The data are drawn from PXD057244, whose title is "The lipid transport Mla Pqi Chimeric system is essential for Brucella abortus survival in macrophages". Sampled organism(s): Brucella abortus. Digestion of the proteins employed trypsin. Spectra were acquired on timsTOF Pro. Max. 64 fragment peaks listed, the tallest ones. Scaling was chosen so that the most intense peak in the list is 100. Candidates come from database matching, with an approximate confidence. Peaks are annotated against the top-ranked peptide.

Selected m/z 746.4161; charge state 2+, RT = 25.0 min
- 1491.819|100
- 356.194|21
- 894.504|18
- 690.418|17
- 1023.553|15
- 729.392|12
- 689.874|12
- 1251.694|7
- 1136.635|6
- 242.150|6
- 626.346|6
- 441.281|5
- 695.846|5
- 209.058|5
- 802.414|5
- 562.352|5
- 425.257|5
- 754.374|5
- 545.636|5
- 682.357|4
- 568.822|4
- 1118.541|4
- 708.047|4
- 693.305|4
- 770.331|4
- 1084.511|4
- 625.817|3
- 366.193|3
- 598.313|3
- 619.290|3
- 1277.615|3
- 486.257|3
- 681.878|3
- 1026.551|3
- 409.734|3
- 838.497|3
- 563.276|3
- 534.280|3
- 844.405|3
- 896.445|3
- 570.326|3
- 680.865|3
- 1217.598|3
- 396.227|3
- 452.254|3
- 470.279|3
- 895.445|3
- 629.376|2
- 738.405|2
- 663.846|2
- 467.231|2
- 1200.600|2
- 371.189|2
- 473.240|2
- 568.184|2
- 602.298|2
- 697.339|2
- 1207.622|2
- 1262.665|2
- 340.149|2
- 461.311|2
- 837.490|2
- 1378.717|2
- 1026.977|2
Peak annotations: precursor (1491.819) | b3 (356.194) | y9 (894.504) | y7 (690.418) | y10 (1023.553) | y13^2+ (689.874) | y11 (1136.635) | b2 (242.150) | b7 (802.414) | y5 (562.352) | y11^2+ (568.822) | b11 (1118.541) | b5 (598.313) | a5 (570.326) | y13-18^2+ (680.865) | b12 (1217.598) | b4-17 (452.254) | b12-17 (1200.600) | y4 (461.311) | y8 (837.490) | y13 (1378.717)
Shortlist:
#1 LQNIEGFGATSVKK 0.99
Modified residues: none; Chemical formula: C66H110N18O21; Precursor error: +5.6 ppm; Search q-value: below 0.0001; Protein match: DNA ligase (ligA, Q57C89); Protein's organism: Brucella abortus; Precursor neutral mass: 1490.818 Da; Order not fixed by the main ion series: G8-A9